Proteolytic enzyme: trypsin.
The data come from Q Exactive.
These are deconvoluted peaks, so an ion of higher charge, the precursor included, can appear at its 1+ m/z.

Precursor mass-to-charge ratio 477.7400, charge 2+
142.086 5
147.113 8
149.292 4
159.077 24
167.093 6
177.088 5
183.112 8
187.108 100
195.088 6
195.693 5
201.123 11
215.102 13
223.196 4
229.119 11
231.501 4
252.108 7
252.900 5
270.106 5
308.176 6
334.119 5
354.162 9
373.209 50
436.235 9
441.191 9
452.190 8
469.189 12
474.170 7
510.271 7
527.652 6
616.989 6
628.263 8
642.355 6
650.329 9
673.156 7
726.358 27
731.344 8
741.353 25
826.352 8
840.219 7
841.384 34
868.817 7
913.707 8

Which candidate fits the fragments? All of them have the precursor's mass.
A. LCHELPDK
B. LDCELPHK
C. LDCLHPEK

Pick C, LDCLHPEK.

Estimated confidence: 98%
Annotated peaks:
y_1+ +K	147.113
y_3+ +PE	373.209
y_4+ +H	510.271
y_6+ +CL	726.358
y_7+ +D	841.384
b_2+ +LD	229.119
a_2+	201.123
internal CLH	354.162
internal DCLH	469.189